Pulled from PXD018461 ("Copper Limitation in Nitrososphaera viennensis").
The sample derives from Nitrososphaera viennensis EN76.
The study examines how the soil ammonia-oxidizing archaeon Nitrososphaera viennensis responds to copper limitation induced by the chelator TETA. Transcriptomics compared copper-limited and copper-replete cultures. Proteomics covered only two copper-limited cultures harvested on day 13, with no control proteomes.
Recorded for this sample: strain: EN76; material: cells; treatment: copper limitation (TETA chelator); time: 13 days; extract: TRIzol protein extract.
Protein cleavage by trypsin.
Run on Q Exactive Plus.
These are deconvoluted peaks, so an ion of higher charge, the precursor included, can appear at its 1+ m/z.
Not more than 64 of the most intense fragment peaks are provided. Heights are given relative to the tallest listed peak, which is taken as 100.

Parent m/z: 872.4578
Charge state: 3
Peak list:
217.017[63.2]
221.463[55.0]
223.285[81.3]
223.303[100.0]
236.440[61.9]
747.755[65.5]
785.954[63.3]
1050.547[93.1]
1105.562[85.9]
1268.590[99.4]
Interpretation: KLASQIFDSDYLAIFEEIVANTK (prob. 60%)
Observed mass: 2614.352 Da
Fragment annotation:
1050.547: y9+
1105.562: b10+
1268.590: b11+